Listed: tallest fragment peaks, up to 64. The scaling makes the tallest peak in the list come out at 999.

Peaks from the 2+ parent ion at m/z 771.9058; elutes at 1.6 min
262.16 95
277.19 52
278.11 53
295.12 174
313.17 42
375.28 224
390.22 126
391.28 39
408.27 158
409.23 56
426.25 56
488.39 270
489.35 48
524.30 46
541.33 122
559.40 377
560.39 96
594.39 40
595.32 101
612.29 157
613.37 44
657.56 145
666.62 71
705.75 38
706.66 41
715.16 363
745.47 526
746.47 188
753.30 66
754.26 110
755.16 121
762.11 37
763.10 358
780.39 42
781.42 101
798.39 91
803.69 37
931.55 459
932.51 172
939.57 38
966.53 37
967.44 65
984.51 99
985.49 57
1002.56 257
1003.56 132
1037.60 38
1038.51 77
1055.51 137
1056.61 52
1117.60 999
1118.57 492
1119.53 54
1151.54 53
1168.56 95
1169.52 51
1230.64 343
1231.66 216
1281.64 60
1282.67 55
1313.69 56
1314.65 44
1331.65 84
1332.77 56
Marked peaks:
262.16	y2
295.12	b3-H2O
313.17	b3
375.28	y3
408.27	b4-H2O
426.25	b4
488.39	y4
489.35	y4 isotope
524.30	b5-NH3
541.33	b5
559.40	y5
560.39	y5 isotope
594.39	b6-H2O
595.32	b6-NH3
612.29	b6
613.37	b6 isotope
657.56	y11-H2O^2+
666.62	y11^2+
715.16	y12^2+
745.47	y6
746.47	y6 isotope
763.10	parent-H2O^2+
780.39	b7-H2O
781.42	b7-NH3
798.39	b7
931.55	y7
932.51	y7 isotope
966.53	b8-H2O
967.44	b8-NH3
984.51	b8
1002.56	y8
1003.56	y8 isotope
1037.60	b9-H2O
1038.51	b9-NH3
1055.51	b9
1056.61	b9 isotope
1117.60	y9
1118.57	y9 isotope
1151.54	b10-NH3
1168.56	b10
1169.52	b10 isotope
1230.64	y10
1231.66	y10 isotope
1281.64	b11
1282.67	b11 isotope
1313.69	y11-H2O
1331.65	y11
1332.77	y11 isotope
ID: NPTIDAWWALLSR
P(correct): 0.65
Not ruled out: NPTLDAWWALLSR 0.30
Leucine and isoleucine cannot be told apart here.
Precursor neutral mass: 1541.797 Da

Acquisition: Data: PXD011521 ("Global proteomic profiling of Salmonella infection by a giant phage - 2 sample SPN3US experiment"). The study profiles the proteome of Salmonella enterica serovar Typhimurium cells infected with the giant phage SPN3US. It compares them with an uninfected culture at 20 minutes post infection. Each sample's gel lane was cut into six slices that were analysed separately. Digestion protease: trypsin. The data come from LTQ Orbitrap Velos. The fragment scans are low resolution (about ±0.5 m/z).